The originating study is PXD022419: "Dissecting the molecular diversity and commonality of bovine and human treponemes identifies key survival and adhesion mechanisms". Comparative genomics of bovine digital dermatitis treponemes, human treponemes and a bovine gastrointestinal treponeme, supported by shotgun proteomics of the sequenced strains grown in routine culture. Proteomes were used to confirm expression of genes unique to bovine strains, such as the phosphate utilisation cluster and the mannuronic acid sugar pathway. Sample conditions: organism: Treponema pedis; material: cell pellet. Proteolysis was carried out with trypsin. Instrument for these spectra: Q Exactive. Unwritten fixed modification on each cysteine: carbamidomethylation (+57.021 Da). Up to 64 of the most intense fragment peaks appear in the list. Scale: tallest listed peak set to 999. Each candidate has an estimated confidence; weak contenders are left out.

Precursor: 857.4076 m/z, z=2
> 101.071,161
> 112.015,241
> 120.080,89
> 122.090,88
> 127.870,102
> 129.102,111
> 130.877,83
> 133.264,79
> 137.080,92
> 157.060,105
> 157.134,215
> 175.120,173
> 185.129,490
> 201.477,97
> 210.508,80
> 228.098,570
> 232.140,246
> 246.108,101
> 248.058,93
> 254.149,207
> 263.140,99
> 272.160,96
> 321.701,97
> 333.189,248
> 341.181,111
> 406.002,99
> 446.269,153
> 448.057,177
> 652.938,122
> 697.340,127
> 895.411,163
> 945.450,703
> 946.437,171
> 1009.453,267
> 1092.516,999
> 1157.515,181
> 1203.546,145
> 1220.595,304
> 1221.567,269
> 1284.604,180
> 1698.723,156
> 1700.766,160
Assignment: IASSAQFNGM(+15.99)NMLTGR
Posterior probability: 60%
Next best: IASSAQFNGMNM(+15.99)LTGR (35%)
Localization is not certain.
Measured neutral mass: 1712.801 Da
Peak annotations for the first candidate:
mz,ion
945.450,y9-CH4SO
228.098,internal ASS-H2O
185.129,b2
1009.453,y9
333.189,y3
232.140,y2
157.134,a2
254.149,b3-H2O
1284.604,y11
175.120,y1
895.411,y8
101.071,imm. Q
446.269,y4
341.181,b4-H2O
246.108,internal ASS
272.160,b3
120.080,imm. F